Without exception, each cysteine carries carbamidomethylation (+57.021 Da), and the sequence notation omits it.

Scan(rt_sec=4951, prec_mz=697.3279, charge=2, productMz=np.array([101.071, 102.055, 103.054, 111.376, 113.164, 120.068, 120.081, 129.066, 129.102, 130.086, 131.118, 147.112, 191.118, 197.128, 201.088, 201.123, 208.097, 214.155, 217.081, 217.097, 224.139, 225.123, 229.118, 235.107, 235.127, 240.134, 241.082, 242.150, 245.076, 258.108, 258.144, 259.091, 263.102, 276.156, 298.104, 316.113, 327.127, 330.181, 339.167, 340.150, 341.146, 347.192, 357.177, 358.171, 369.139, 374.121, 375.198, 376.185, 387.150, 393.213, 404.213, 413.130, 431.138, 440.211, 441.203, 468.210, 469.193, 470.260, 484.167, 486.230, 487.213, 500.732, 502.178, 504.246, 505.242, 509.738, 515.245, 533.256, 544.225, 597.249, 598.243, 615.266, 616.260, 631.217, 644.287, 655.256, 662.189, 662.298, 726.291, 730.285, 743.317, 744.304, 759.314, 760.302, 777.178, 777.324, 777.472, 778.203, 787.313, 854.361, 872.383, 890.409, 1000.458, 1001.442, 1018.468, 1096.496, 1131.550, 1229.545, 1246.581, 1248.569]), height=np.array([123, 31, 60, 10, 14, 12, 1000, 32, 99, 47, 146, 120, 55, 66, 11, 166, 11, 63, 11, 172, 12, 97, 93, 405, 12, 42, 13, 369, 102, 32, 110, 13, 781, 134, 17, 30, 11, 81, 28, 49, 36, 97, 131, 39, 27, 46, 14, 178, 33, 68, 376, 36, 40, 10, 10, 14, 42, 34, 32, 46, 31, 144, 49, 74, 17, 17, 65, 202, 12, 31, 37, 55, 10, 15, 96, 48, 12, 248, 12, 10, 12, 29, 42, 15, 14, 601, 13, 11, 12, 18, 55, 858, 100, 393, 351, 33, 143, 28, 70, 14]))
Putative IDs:
1. FDIQLDEEGAEK (0.99)
Formula: C60H92N14O24 | Calculated mass: 1392.6409 Da | Mass error: +0.3 ppm | Share of listed intensity explained: 83% | Bond coverage: 11 of 11 | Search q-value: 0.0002 | Observed mass: 1392.641 Da | Residues the ladder does not order: none
Matched peaks: 147.112 -> y1; 276.156 -> y2; 347.192 -> y3; 404.213 -> y4; 533.256 -> y5; 662.298 -> y6; 777.324 -> y7; 890.409 -> y8; 1018.468 -> y9; 509.738 -> y9^2+; 1131.550 -> y10; 1246.581 -> y11; 263.102 -> b2; 376.185 -> b3; 504.246 -> b4; 129.102 -> y1-H2O; 130.086 -> y1-NH3; 258.144 -> y2-H2O; 515.245 -> y5-H2O; 644.287 -> y6-H2O; 759.314 -> y7-H2O; 760.302 -> y7-NH3; 1000.458 -> y9-H2O; 1001.442 -> y9-NH3; 500.732 -> y9-H2O^2+; 358.171 -> b3-H2O; 486.230 -> b4-H2O; 235.107 -> a2; 129.066 -> int(GA); 201.088 -> int(AE); 201.123 -> int(DI-CO); 214.155 -> int(IQ-CO); 217.081 -> int(DE-CO); 229.118 -> int(DI); 241.082 -> int(EE-H2O); 242.150 -> int(IQ); 245.076 -> int(DE); 258.108 -> int(EGA); 259.091 -> int(EE); 298.104 -> int(EEG-H2O); 316.113 -> int(EEG); 357.177 -> int(DIQ); 374.121 -> int(DEE); 387.150 -> int(EEGA); 431.138 -> int(DEEG); 470.260 -> int(DIQL); 101.071 -> imm(Q); 102.055 -> imm(E); 120.081 -> imm(F)

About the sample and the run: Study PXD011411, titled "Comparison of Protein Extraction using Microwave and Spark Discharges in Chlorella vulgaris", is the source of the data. Sample organism: Chlorella vulgaris. Conditions of this sample: material: whole cells; treatment: spark discharge; extract: pellet; time: directly processed. The proteins were cleaved with trypsin. Fragment spectra were generated by HCD and measured on Q Exactive.